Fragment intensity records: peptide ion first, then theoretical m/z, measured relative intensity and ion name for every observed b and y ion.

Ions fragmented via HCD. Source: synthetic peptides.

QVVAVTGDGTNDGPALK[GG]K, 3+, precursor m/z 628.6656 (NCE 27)
mz 147.11 intensity 5 (y(1))
mz 228.13 intensity 41 (b(2))
mz 327.20 intensity 15 (b(3))
mz 335.72 intensity 39 (y(5)²⁺)
mz 364.23 intensity 13 (y(6)²⁺)
mz 389.25 intensity 55 (y(2))
mz 398.24 intensity 21 (b(4))
mz 421.74 intensity 7 (y(7)²⁺)
mz 478.76 intensity 12 (y(8)²⁺)
mz 497.31 intensity 16 (b(5))
mz 502.33 intensity 27 (y(3))
mz 529.29 intensity 9 (y(9)²⁺)
mz 557.80 intensity 9 (y(10)²⁺)
mz 573.37 intensity 15 (y(4))
mz 615.31 intensity 8 (y(11)²⁺)
mz 643.82 intensity 25 (y(12)²⁺)
mz 670.42 intensity 85 (y(5))
mz 694.34 intensity 96 (y(13)²⁺)
mz 727.45 intensity 100 (y(6))
mz 743.88 intensity 41 (y(14)²⁺)
mz 770.40 intensity 18 (b(8))
mz 779.40 intensity 39 (y(15)²⁺)
mz 827.43 intensity 7 (b(9))
mz 828.93 intensity 44 (y(16)²⁺)
mz 842.47 intensity 49 (y(7))
mz 878.47 intensity 6 (y(17)²⁺)
mz 928.47 intensity 4 (b(10))
mz 956.52 intensity 35 (y(8))
mz 1057.56 intensity 6 (y(9))
mz 1114.59 intensity 11 (y(10))
mz 1214.56 intensity 4 (b(13))
mz 1229.61 intensity 4 (y(11))
mz 1286.63 intensity 8 (y(12))
mz 1387.68 intensity 5 (y(13))

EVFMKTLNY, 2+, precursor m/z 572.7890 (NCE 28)
mz 182.08 intensity 60 (y(1))
mz 229.12 intensity 41 (b(2))
mz 296.12 intensity 23 (y(2))
mz 368.69 intensity 3 (b(6)²⁺)
mz 376.19 intensity 9 (b(3))
mz 409.21 intensity 2 (y(3))
mz 458.73 intensity 11 (y(7)²⁺)
mz 507.23 intensity 2 (b(4))
mz 508.27 intensity 8 (y(8)²⁺)
mz 510.26 intensity 4 (y(4))
mz 638.35 intensity 49 (y(5))
mz 736.37 intensity 18 (b(6))
mz 769.39 intensity 43 (y(6))
mz 849.45 intensity 4 (b(7))
mz 916.46 intensity 100 (y(7))
mz 963.50 intensity 9 (b(8))
mz 1015.53 intensity 2 (y(8))

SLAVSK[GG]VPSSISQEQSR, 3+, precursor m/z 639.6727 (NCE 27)
mz 175.12 intensity 2 (y(1))
mz 201.12 intensity 40 (b(2))
mz 262.15 intensity 3 (y(2))
mz 272.16 intensity 37 (b(3))
mz 367.68 intensity 3 (y(6)²⁺)
mz 371.23 intensity 6 (b(4))
mz 390.21 intensity 5 (y(3))
mz 458.26 intensity 2 (b(5))
mz 519.25 intensity 11 (y(4))
mz 559.78 intensity 26 (y(10)²⁺)
mz 609.31 intensity 9 (y(11)²⁺)
mz 647.31 intensity 12 (y(5))
mz 700.40 intensity 4 (b(6))
mz 730.38 intensity 6 (y(12)²⁺)
mz 734.34 intensity 45 (y(6))
mz 773.89 intensity 22 (y(13)²⁺)
mz 799.47 intensity 10 (b(7))
mz 823.43 intensity 9 (y(14)²⁺)
mz 847.43 intensity 7 (y(7))
mz 858.95 intensity 20 (y(15)²⁺)
mz 934.46 intensity 8 (y(8))
mz 983.55 intensity 2 (b(9))
mz 1021.49 intensity 9 (y(9))
mz 1070.58 intensity 4 (b(10))
mz 1118.54 intensity 100 (y(10))
mz 1217.61 intensity 12 (y(11))

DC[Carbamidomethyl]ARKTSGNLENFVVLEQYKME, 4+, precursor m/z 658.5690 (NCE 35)
mz 148.06 intensity 100 (y(1))
mz 252.11 intensity 2 (b(4)²⁺)
mz 276.06 intensity 16 (b(2))
mz 279.10 intensity 29 (y(2))
mz 316.15 intensity 2 (b(5)²⁺)
mz 347.10 intensity 5 (b(3))
mz 349.66 intensity 2 (y(5)²⁺)
mz 407.20 intensity 51 (y(3))
mz 411.53 intensity 2 (b(11)³⁺)
mz 449.54 intensity 3 (b(12)³⁺)
mz 470.73 intensity 3 (y(7)²⁺)
mz 495.72 intensity 6 (b(9)²⁺)
mz 498.56 intensity 5 (b(13)³⁺)
mz 503.20 intensity 9 (b(4))
mz 552.27 intensity 12 (b(10)²⁺)
mz 570.26 intensity 35 (y(4))
mz 602.31 intensity 4 (b(16)³⁺)
mz 616.79 intensity 23 (b(11)²⁺)
mz 673.81 intensity 89 (b(12)²⁺)
mz 698.32 intensity 19 (y(5))
mz 732.35 intensity 4 (b(6))
mz 747.34 intensity 67 (b(13)²⁺)
mz 796.88 intensity 34 (b(14)²⁺)
mz 827.36 intensity 21 (y(6))
mz 846.41 intensity 14 (b(15)²⁺)
mz 940.44 intensity 16 (y(7))
mz 990.44 intensity 3 (b(9))
mz 1039.51 intensity 11 (y(8))
mz 1103.53 intensity 3 (b(10))

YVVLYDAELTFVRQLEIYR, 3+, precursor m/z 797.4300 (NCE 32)
mz 175.12 intensity 6 (y(1))
mz 263.14 intensity 73 (b(2))
mz 362.21 intensity 28 (b(3))
mz 451.27 intensity 5 (y(3))
mz 475.29 intensity 5 (b(4))
mz 662.87 intensity 4 (y(10)²⁺)
mz 719.41 intensity 10 (y(11)²⁺)
mz 783.94 intensity 7 (y(12)²⁺)
mz 819.45 intensity 37 (y(13)²⁺)
mz 821.45 intensity 2 (y(6))
mz 876.97 intensity 44 (y(14)²⁺)
mz 958.50 intensity 100 (y(15)²⁺)
mz 1015.04 intensity 72 (y(16)²⁺)
mz 1064.58 intensity 88 (y(17)²⁺)
mz 1114.11 intensity 4 (y(18)²⁺)

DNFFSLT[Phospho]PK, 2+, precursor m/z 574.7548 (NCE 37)
mz 147.11 intensity 23 (y(1))
mz 230.08 intensity 97 (b(2))
mz 244.17 intensity 100 (y(2))
mz 377.15 intensity 10 (b(3))
mz 425.18 intensity 9 (y(3))
mz 625.30 intensity 41 (y(5))
mz 772.36 intensity 21 (y(6))
mz 919.43 intensity 9 (y(7))

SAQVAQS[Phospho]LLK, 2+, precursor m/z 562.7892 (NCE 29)
mz 147.11 intensity 35 (y(1))
mz 159.08 intensity 51 (b(2))
mz 260.20 intensity 12 (y(2))
mz 287.14 intensity 73 (b(3))
mz 370.19 intensity 9 (y(6)²⁺)
mz 373.28 intensity 7 (y(3))
mz 386.20 intensity 17 (b(4))
mz 457.24 intensity 6 (b(5))
mz 483.75 intensity 9 (y(8)²⁺)
mz 540.28 intensity 19 (y(4))
mz 668.34 intensity 9 (y(5))
mz 739.38 intensity 100 (y(6))
mz 838.44 intensity 83 (y(7))

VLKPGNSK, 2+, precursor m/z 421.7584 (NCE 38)
mz 147.11 intensity 19 (y(1))
mz 213.16 intensity 4 (b(2))
mz 234.14 intensity 9 (y(2))
mz 251.63 intensity 3 (y(5)²⁺)
mz 315.68 intensity 2 (y(6)²⁺)
mz 348.19 intensity 9 (y(3))
mz 405.21 intensity 20 (y(4))
mz 502.26 intensity 100 (y(5))
mz 630.36 intensity 19 (y(6))
mz 743.44 intensity 3 (y(7))